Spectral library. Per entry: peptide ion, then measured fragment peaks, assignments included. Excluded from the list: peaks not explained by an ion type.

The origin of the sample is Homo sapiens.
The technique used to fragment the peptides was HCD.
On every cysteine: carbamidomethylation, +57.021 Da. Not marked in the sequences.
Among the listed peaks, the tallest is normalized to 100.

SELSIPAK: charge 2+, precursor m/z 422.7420
[
[129.102,9] y1-H2O
[130.086,4] y1-NH3
[141.102,3] int. PA-CO
[147.113,12] y1
[169.097,5] int. PA
[189.087,56] a2
[199.071,2] b2-H2O
[200.139,1] y2-H2O
[201.123,4] y2-NH3
[217.082,49] b2
[218.150,7] y2
[282.180,1] int. IPA
[297.192,6] y3-H2O
[312.153,2] b3-H2O
[315.202,100] y3
[330.164,3] b3
[379.230,1] y7++
[399.187,3] b4-H2O
[410.275,1] y4-H2O
[417.196,1] b4
[428.286,9] y4
[515.318,26] y5
[610.391,3] y6-H2O
[628.401,56] y6
[739.432,3] y7-H2O
[757.442,2] y7
]
Certainty: 99%

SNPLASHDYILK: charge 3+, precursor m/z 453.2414
[
[110.071,47] H immonium
[129.102,52] y1-H2O
[130.086,37] y1-NH3
[136.075,49] Y immonium
[147.112,58] y1
[174.087,20] a2
[183.149,100] int. PL-CO
[185.055,49] b2-NH3
[185.129,7] int. LA
[202.082,73] b2
[211.144,42] int. PL
[242.185,9] y2-H2O
[253.093,9] int. HD
[260.196,25] y2
[282.180,8] int. PLA
[386.218,23] y10+++
[394.717,16] y6++
[411.160,10] int. ASHD
[438.233,19] y7++
[473.754,46] y8++
[503.188,5] int. SHDY
[530.297,30] y9++
[536.341,15] y4
[578.821,33] y10++
[621.294,9] int. PLASHD
[651.370,19] y5
[788.425,8] y6
[875.460,24] y7
[946.495,54] y8
]
Certainty: 99%

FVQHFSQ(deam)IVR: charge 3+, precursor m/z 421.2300
[
[110.072,13] H immonium
[120.082,100] F immonium
[158.094,2] y1-NH3
[175.120,15] y1
[219.151,30] a2
[228.136,3] int. VQ
[247.146,4] b2
[257.141,3] int. HF-CO
[257.164,3] y2-NH3
[266.127,3] int. QH
[274.189,7] y2
[285.137,5] int. HF
[364.154,1] int. FSQ(deam)
[365.196,6] int. VQH
[375.206,1] b3
[387.274,12] y3
[413.195,2] int. QHF
[435.238,3] y7-H2O++
[444.244,22] y7++
[484.270,3] a4
[498.308,2] y4-H2O
[499.268,23] y8-H2O++
[499.765,26] y8-NH3++
[508.277,1] y8++
[512.266,2] b4
[516.319,10] y4
[557.809,4] y9++
[585.341,2] y5-H2O
[603.351,37] y5
[732.410,4] y6-H2O
[750.420,56] y6
[887.480,18] y7
]
Certainty: 99%